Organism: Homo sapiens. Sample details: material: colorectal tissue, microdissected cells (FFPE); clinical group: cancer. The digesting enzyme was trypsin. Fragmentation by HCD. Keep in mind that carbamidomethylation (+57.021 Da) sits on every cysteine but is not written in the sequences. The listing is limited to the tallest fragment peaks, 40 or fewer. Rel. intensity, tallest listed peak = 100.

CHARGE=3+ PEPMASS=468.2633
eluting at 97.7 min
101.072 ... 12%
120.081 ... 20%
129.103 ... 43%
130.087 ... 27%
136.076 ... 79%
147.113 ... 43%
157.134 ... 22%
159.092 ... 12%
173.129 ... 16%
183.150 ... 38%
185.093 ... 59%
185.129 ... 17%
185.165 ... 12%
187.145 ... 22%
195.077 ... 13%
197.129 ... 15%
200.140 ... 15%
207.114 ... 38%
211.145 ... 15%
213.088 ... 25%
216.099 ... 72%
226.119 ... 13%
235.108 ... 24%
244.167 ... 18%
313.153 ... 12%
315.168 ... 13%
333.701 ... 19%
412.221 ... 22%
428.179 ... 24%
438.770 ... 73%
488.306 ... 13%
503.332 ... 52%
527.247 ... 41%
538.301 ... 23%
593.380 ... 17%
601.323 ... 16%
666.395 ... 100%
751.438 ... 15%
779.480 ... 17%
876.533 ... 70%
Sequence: DPSQVPIYSLRK 99%
Modifications: none; Molecular formula: C63H103N17O19; Share of listed intensity explained: 76%; Source protein: 3'-5' exoribonuclease HELZ2 (HELZ2, Q9BYK8); Taxon: Homo sapiens; Observed mass: 1401.768 Da
Peak annotations:
101.072 imm Q
129.103 y1-H2O
130.087 y1-NH3
136.076 imm Y
147.113 y1
183.150 internal-PI-CO
185.093 a2
195.077 b2-H2O
197.129 internal-VP
200.140 y3-NH3^2+
211.145 internal-PI
213.088 b2
216.099 internal-SQ
313.153 internal-PSQ
315.168 internal-SQV
333.701 y5^2+
412.221 internal-PSQV
428.179 b4
438.770 y7^2+
488.306 y8^2+
503.332 y4
527.247 b5
666.395 y5
779.480 y6
876.533 y7